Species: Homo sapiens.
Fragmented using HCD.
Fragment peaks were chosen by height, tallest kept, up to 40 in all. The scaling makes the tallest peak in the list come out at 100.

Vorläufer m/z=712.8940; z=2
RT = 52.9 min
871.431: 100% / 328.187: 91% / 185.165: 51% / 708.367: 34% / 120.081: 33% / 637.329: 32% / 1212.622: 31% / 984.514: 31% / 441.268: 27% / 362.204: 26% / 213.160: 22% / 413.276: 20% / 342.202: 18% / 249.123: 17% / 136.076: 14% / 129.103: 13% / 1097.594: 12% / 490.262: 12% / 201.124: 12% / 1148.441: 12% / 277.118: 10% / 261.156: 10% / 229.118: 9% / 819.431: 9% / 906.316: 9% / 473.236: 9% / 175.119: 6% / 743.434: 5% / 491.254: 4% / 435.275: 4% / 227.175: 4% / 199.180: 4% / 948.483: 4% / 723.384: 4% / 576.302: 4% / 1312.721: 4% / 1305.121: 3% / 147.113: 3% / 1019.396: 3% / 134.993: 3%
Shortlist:
- IVDLIYAFQTGGK 0.99
Chemical formula: C67H105N15O19
Monoisotopic mass: 1423.7711 Da
Species: Homo sapiens
Measured neutral mass: 1423.773 Da
Order not shown by the fragments: I1-V2
Fragment assignments:
immonium F 120.081
y1-H2O 129.103
immonium Y 136.076
y1 147.113
a2 185.165
int(LI-CO) 199.180
int(DL-CO) 201.124
b2 213.160
int(LI) 227.175
int(DL) 229.118
y3 261.156
b3 328.187
int(DLI) 342.202
y4 362.204
a4 413.276
b4 441.268
y5-NH3 473.236
y5 490.262
y6 637.329
y7 708.367
y8 871.431
y9 984.514
y10 1097.594
y11 1212.622